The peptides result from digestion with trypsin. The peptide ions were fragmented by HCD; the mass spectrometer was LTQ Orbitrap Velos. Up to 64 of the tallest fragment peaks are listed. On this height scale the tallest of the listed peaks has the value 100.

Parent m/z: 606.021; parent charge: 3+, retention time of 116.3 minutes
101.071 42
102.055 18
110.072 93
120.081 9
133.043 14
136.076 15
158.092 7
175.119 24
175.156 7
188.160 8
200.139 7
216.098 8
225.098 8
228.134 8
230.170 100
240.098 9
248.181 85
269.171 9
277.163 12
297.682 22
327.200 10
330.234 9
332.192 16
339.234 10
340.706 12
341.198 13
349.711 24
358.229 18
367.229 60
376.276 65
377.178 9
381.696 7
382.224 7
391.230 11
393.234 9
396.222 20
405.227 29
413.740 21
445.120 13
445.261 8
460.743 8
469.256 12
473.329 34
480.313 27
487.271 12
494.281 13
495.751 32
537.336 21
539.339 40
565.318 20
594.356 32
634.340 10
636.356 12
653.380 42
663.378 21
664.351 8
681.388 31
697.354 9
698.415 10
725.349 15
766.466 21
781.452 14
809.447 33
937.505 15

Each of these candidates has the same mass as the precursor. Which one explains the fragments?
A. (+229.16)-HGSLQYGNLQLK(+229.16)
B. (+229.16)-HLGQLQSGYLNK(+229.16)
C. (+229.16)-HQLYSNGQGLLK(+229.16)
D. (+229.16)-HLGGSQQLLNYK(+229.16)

D - (+229.16)-HLGGSQQLLNYK(+229.16). Matched b and y ions per candidate: 4 for A, 6 for B, 4 for C and 16 for D.

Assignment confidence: 99%
Peaks accounted for: 376.28: y1 | 539.34: y2 | 653.38: y3 | 766.47: y4 | 367.23: b1 | 480.31: b2 | 537.34: b3 | 269.17: b3++ | 594.36: b4 | 297.68: b4++ | 681.39: b5 | 341.20: b5++ | 809.45: b6 | 405.23: b6++ | 937.51: b7 | 469.26: b7++ | 636.36: y3-NH3 | 663.38: b5-H2O | 332.19: b5-H2O++ | 396.22: b6-H2O++ | 460.74: b7-NH3++ | 339.23: a1 | 781.45: a6 | 200.14: int(LN-CO) | 216.10: int(SQ) | 228.13: int(LN) | 101.07: Q immonium | 110.07: H immonium | 136.08: Y immonium | 230.17: whole tag